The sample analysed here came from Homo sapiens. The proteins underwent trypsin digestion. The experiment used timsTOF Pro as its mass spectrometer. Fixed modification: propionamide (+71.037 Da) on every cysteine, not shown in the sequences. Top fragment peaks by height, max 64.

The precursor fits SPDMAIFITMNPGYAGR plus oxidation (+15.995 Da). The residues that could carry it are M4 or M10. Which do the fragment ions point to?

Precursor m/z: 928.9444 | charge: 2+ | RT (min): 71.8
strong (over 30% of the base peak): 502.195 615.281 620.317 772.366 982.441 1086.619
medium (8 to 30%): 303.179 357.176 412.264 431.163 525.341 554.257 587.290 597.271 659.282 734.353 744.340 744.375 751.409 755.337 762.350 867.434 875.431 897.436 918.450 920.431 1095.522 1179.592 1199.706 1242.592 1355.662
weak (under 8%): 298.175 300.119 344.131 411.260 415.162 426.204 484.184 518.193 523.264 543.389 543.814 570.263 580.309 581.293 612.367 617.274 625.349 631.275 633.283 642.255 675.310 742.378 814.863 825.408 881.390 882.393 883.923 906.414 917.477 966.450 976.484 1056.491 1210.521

Putting the modification on M10 matches b(5) at 502.195, b(6) at 615.281 and y(9) at 982.441; putting it on M4 does not. The location is M10: SPDMAIFITM(+15.99)NPGYAGR.

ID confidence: almost certain, 99%
Fragment matches: b(3) = 300.119, y(3) = 303.179, PDMA internal = 415.162, b(4) = 431.163, b(5)-H2O = 484.184, b(5) = 502.195, y(5) = 523.264, b(6)-H2O = 597.271, b(6) = 615.281, y(6) = 620.317, y(7) = 734.353, b(7)-H2O = 744.340, b(7) = 762.350, b(8) = 875.431, y(8) = 881.390, precursor-NH3++ = 920.431, b(9) = 976.484, y(9) = 982.441, y(10) = 1095.522, y(11) = 1242.592, y(12) = 1355.662